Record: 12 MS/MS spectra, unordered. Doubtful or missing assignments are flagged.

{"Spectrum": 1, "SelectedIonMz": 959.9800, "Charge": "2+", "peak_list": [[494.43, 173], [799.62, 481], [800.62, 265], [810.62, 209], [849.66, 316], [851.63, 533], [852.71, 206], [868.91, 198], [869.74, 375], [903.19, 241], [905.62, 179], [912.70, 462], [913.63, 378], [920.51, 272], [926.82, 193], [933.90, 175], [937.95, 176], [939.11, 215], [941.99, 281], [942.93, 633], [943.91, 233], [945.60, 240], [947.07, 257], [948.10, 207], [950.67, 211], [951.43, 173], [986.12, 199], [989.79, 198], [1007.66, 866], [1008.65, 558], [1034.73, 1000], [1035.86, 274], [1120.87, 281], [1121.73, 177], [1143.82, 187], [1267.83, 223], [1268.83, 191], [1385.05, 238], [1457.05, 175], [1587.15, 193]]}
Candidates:
1) [Gln->pyro-Glu]-QVAVLSAFLGTDQAAMDAK [high]
Modifications: cyclisation to pyroglutamate on the N-terminus
Precursor mass error: -2.7 ppm
Backbone bonds with an ion: 8 of 18
Ions assigned: y8+ = 849.66, y9+ = 950.67, y10+ = 1007.66, y11+ = 1120.87, y12+ = 1267.83, b5+ = 494.43, b8+ = 799.62, b9+ = 912.70, b14+ = 1385.05, b16+ = 1587.15, y16-H2O++ = 810.62, b8+ M+1 = 800.62, y10+ M+1 = 1008.65, y11+ M+1 = 1121.73, y12+ M+1 = 1268.83

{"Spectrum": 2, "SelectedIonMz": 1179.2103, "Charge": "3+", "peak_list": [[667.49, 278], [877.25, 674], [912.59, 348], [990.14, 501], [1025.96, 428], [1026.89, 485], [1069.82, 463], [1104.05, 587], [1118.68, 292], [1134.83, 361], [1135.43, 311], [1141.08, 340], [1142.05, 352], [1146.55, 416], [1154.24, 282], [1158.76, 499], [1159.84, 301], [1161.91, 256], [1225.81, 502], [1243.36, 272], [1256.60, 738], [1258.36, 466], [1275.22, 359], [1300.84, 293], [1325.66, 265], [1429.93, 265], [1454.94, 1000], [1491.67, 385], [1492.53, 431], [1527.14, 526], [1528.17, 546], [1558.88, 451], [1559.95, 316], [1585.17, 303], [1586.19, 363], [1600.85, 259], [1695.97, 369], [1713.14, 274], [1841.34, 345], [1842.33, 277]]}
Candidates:
1) [Acetyl]-ADREDEETVAAAEEHGAGAGEEEDTGAQIAPIVR [high]
Modifications: acetylation on the N-terminus
Precursor mass error: +3.1 ppm
Backbone bonds with an ion: 14 of 33
Ions assigned: y10+ = 1025.96, y11+ = 1141.08, y14+ = 1528.17, y15+ = 1585.17, y17+ = 1713.14, y19+ = 1841.34, y22++ = 1118.68, y23++ = 1154.24, b10+ = 1158.76, b12+ = 1300.84, b13+ = 1429.93, b14+ = 1558.88, b15+ = 1695.97, b16++ = 877.25, b17++ = 912.59, b21++ = 1069.82, b30++ = 1527.14, b10+ M+1 = 1159.84, b14+ M+1 = 1559.95, y15+ M+1 = 1586.19, y19+ M+1 = 1842.33

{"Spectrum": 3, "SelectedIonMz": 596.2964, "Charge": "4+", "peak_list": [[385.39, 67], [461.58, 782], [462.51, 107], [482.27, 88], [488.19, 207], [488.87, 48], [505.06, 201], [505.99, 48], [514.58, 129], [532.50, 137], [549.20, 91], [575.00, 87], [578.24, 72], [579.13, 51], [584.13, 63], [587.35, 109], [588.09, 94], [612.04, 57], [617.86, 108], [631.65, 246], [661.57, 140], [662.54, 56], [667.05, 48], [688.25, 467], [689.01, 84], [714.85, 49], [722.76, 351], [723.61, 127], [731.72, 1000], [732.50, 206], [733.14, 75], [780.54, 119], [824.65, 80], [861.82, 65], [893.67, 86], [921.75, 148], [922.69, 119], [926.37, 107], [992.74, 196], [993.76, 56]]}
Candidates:
1) TAHGWAAHDGSGILSPYEFPLR [high]
Modifications: none
Precursor mass error: +0.5 ppm
Backbone bonds with an ion: 8 of 21
Ions assigned: y3+ = 385.39, y4+ = 532.50, y5+ = 661.57, y6+ = 824.65, y7+ = 921.75, y7++ = 461.58, y8++ = 505.06, y16+++ = 587.35, b13++ = 631.65, b14++ = 688.25, b15++ = 731.72, b15+++ = 488.19, b17++ = 861.82, b18++ = 926.37, b15-H2O++ = 722.76, b12++ or b17+++ = 575.00, b18+++ or y10++ = 617.86, y5+ M+1 = 662.54

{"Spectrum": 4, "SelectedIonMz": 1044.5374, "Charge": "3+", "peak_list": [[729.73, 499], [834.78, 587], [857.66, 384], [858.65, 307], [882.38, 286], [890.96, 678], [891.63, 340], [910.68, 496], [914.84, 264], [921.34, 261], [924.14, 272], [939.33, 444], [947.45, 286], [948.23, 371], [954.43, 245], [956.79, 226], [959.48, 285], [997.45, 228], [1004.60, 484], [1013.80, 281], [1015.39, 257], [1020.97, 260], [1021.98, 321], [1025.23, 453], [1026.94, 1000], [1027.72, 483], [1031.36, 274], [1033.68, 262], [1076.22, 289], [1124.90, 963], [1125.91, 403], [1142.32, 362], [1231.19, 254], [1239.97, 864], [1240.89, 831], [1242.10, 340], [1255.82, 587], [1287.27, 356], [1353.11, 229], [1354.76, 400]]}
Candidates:
1) QM[Oxidation]VTVFGM[Oxidation]SEIGPWALIDPAVQGGDVILR [high]
Modifications: oxidation on M2 and oxidation on M8
Precursor mass error: +2.3 ppm
Backbone bonds with an ion: 9 of 28
Ions assigned: y7+ = 729.73, y8+ = 857.66, y9+ = 956.79, y11+ = 1124.90, y12+ = 1239.97, y13+ = 1353.11, y17++ = 910.68, y18++ = 939.33, b9+ = 1013.80, b11+ = 1255.82, b17++ = 947.45, b18++ = 1004.60, y11+ M+1 = 1125.91, y12+ M+1 = 1240.89

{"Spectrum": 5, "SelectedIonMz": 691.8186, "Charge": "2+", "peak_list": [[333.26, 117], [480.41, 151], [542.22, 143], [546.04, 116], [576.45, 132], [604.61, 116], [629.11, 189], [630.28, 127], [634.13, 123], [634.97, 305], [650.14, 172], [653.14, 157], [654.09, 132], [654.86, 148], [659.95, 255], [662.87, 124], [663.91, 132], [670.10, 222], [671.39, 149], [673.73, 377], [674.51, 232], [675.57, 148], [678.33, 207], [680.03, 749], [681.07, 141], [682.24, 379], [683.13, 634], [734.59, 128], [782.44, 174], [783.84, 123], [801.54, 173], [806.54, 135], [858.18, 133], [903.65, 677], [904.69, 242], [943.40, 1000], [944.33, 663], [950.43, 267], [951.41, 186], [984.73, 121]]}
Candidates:
1) NFAM[Oxidation]PQPWGYR [very high]
Modifications: oxidation on M4
Precursor mass error: -0.8 ppm
Backbone bonds with an ion: 5 of 10
Ions assigned: y5+ = 678.33, y6+ = 806.54, y7+ = 903.65, y10++ = 634.97, b3+ = 333.26, b4+ = 480.41, prec-H2O++ = 683.13, y7+ M+1 = 904.69

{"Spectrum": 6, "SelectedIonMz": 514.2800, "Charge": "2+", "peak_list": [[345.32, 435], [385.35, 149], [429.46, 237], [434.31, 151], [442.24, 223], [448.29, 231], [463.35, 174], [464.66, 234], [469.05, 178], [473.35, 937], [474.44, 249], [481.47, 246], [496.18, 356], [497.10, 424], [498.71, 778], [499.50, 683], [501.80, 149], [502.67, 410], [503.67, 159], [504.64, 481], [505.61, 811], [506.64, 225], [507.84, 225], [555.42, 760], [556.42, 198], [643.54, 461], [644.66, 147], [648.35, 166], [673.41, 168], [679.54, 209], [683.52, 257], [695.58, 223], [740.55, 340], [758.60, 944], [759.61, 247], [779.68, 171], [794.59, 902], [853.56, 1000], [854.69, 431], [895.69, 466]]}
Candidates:
1) [Acetyl]-GAVDGIQGIR [very high]
Modifications: acetylation on the N-terminus
Precursor mass error: -0.4 ppm
Backbone bonds with an ion: 8 of 9
Ions assigned: y3+ = 345.32, y4+ = 473.35, y6+ = 643.54, y7+ = 758.60, y8++ = 429.46, b4+ = 385.35, b5+ = 442.24, b6+ = 555.42, b7+ = 683.52, b8+ = 740.55, b9+ = 853.56, prec-H2O++ = 505.61, y4+ M+1 = 474.44, b6+ M+1 = 556.42, y6+ M+1 = 644.66, y7+ M+1 = 759.61, b9+ M+1 = 854.69

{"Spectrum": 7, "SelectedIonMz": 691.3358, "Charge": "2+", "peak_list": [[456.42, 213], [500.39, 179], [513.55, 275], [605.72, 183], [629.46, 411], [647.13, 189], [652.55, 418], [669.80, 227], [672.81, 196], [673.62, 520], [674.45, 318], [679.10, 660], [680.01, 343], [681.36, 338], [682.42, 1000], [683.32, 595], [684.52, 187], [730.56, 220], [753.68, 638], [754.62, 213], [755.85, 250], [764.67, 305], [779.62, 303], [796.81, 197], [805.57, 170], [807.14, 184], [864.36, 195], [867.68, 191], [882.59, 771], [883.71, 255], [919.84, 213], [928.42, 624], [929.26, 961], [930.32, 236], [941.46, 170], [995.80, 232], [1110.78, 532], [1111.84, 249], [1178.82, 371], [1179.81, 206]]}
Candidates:
1) DGVDLETPFGFGK [very high]
Modifications: none
Precursor mass error: +0.7 ppm
Backbone bonds with an ion: 7 of 12
Ions assigned: y6+ = 652.55, y7+ = 753.68, y8+ = 882.59, y9+ = 995.80, y10+ = 1110.78, y11++ = 605.72, b5+ = 500.39, b6+ = 629.46, b7+ = 730.56, b11+ = 1178.82, prec-H2O++ = 682.42, y7+ M+1 = 754.62, y8+ M+1 = 883.71, y10+ M+1 = 1111.84, b11+ M+1 = 1179.81

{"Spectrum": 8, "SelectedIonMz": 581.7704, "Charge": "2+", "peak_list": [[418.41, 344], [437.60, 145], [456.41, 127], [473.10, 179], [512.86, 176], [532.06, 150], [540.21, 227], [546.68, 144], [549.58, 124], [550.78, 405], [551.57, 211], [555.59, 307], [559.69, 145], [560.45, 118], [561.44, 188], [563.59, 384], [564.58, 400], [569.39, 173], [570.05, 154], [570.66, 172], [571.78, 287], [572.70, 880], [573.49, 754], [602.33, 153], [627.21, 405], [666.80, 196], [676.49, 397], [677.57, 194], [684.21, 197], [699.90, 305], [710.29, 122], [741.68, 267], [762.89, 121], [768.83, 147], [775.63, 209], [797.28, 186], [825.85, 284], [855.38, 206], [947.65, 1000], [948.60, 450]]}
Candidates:
1) SQGDVDSALDR [high]
Modifications: none
Precursor mass error: +0.0 ppm
Backbone bonds with an ion: 4 of 10
Source protein: 40S ribosomal protein S21 (SELMODRAFT_271040, D8RRX8)
Location: 60-70
Ions assigned: y5+ = 561.44, y6+ = 676.49, y7+ = 775.63, y9+ = 947.65, b6+ = 602.33, y4-H2O+ = 456.41, prec-H2O++ = 572.70, y6+ M+1 = 677.57, y9+ M+1 = 948.60

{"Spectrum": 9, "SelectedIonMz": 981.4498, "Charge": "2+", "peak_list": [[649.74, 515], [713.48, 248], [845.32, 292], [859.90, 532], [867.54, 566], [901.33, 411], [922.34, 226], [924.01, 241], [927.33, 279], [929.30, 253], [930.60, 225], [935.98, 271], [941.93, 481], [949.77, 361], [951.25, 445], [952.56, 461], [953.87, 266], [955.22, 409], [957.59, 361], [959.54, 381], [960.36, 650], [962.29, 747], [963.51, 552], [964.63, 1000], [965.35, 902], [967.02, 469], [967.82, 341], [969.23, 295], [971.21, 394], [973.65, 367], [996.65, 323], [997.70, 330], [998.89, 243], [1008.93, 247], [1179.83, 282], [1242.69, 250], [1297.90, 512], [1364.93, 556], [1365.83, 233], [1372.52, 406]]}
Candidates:
1) EDPSGLGGPGVEPYVM[Oxidation]DAR [low]
Ions assigned: y8+ = 996.65, b8+ = 713.48, y7+ or b10+ = 867.54

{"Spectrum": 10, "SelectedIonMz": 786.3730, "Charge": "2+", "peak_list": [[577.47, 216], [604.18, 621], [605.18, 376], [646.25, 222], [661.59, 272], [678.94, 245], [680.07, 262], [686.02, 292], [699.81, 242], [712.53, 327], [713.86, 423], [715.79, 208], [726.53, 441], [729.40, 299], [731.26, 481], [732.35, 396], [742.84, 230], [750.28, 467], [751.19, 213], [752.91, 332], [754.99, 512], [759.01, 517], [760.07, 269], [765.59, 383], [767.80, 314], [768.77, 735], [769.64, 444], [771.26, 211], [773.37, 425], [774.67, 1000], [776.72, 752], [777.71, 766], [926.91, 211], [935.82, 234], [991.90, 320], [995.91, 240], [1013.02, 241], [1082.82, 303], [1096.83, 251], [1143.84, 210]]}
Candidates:
1) SSTSLEQLFM[Oxidation]EQR [high]
Modifications: oxidation on M10
Precursor mass error: +1.1 ppm
Backbone bonds with an ion: 2 of 12
Source protein: Exocyst component Exo84 C-terminal domain-containing protein (SELMODRAFT_231947, D8RN40)
Location: 186-198
Ions assigned: y5+ = 726.53, y12++ = 742.84, prec-H2O++ = 777.71

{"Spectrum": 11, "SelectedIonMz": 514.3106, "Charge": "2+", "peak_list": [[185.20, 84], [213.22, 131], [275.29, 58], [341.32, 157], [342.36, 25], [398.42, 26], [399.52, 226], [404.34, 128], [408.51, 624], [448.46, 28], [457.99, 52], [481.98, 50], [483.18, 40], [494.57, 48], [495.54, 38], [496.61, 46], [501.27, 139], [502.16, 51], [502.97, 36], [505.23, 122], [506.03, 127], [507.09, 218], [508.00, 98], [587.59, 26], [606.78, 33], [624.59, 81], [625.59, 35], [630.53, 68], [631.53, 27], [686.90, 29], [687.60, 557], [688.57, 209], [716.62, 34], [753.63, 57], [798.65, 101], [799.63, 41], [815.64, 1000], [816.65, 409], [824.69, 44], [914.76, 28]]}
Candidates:
1) LVQGLLEAGK [very high]
Modifications: none
Precursor mass error: -0.7 ppm
Backbone bonds with an ion: 7 of 9
Ions assigned: y3+ = 275.29, y4+ = 404.34, y6+ = 630.53, y7+ = 687.60, y8+ = 815.64, y8++ = 408.51, y9+ = 914.76, y9++ = 457.99, b2+ = 213.22, b3+ = 341.32, b4+ = 398.42, b6+ = 624.59, b7+ = 753.63, b8+ = 824.69, y8-NH3+ = 798.65, y8-H2O++ = 399.52, b5-NH3+ = 494.57, a2+ = 185.20, prec-H2O++ = 505.23, b6+ M+1 = 625.59, y6+ M+1 = 631.53, y7+ M+1 = 688.57, y8-NH3+ M+1 = 799.63, y8+ M+1 = 816.65

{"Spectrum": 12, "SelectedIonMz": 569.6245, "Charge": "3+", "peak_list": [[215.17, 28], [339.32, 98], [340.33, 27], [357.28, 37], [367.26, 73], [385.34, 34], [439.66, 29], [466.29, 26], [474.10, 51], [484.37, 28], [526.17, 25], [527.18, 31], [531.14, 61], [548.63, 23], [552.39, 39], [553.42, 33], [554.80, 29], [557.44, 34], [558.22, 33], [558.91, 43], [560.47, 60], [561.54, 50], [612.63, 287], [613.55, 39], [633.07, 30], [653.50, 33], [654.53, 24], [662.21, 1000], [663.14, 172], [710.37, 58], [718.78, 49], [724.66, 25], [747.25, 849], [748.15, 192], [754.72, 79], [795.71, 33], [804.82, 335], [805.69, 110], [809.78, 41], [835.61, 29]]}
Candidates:
1) VDGIVYLVDDADKER [very high]
Modifications: none
Precursor mass error: -0.4 ppm
Backbone bonds with an ion: 4 of 14
Ions assigned: y10++ = 612.63, y11++ = 662.21, y13++ = 747.25, y14++ = 804.82, b2+ = 215.17, b4+ = 385.34, b5+ = 484.37, b5-H2O+ = 466.29

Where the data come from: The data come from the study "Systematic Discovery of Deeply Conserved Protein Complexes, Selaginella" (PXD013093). Organism(s): Selaginella moellendorffii. Co-fractionation mass spectrometry of a native protein extract from the spike moss Selaginella moellendorffii to discover conserved protein complexes. One extract from green tissue was separated by size exclusion chromatography and by a triple-column ion exchange series, and each fraction was analysed by LC-MS/MS. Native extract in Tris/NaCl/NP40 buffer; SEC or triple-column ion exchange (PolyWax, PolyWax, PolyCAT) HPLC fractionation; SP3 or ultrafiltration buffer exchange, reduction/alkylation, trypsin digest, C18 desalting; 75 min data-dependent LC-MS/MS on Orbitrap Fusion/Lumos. Digestion enzyme: trypsin. Spectrometer: Orbitrap Fusion Lumos. Fragments were measured at unit resolution, so match them within 0.5 m/z.